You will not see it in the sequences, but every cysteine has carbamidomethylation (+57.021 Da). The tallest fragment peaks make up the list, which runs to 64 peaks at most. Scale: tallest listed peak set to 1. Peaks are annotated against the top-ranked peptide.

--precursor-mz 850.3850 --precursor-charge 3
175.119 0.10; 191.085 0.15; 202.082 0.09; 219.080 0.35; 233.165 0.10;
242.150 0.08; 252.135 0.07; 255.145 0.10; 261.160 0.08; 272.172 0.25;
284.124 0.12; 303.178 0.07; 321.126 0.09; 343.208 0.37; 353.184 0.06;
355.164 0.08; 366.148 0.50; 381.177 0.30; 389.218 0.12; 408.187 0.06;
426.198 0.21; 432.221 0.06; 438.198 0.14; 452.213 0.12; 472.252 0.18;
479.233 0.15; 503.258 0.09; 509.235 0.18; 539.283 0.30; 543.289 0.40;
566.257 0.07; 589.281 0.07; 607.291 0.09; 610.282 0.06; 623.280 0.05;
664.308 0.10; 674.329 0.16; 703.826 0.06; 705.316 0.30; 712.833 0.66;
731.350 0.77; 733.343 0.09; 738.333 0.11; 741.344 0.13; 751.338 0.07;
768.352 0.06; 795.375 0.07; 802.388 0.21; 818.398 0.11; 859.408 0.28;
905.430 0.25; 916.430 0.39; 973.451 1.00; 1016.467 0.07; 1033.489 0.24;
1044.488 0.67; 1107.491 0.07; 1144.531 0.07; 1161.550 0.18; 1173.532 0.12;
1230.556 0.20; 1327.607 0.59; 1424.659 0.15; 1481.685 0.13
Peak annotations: 175.119 is y1 | 272.172 is y2 | 343.208 is y3 | 472.252 is y4 | 543.289 is y5 | 674.329 is y6 | 731.350 is y7 | 802.388 is y8 | 859.408 is y9 | 916.430 is y10 | 973.451 is y11 | 1044.488 is y12 | 1173.532 is y13 | 1230.556 is y14 | 1327.607 is y15 | 664.308 is y15^2 | 1424.659 is y16 | 712.833 is y16^2 | 1481.685 is y17 | 741.344 is y17^2 | 219.080 is b2 | 366.148 is b3 | 479.233 is b4 | 607.291 is b5 | 738.333 is b6 | 255.145 is y2-NH3 | 703.826 is y16-H2O^2 | 768.352 is y18-NH3^2 | 589.281 is b5-H2O | 1107.491 is b11-H2O | 191.085 is a2 | 233.165 is int(FL-CO) | 242.150 is int(LQ) | 252.135 is int(GPP) | 261.160 is int(FL) | 284.124 is int(PGE) | 355.164 is int(PGEA) | 381.177 is int(PPGE) | 389.218 is int(FLQ) | 452.213 is int(PPGEA) | 509.235 is int(PPGEAG)
Likeliest peptide: SMFLQMGTTAGPPGEAGGGAGMAEAPR [90%]
Modifications: none | Chemical formula: C106H169N31O36S3 | Monoisotopic mass: 2548.1509 Da | Backbone bonds with an ion: 22 of 26 | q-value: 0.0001 | Protein: Neurabin-2 (Ppp1r9b, Q6R891) | Observed mass: 2548.133 Da | Stretches of unproven order: S1-M2, G7-A10

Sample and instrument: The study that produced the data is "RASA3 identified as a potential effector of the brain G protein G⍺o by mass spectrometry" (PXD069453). Sample from Mus musculus. Conditions of this sample: material: whole brain lysate immunoprecipitate; treatment: control IgG IP; extract: gel plug in-gel tryptic digest. Proteins were digested with trypsin. Spectra from Q Exactive Plus.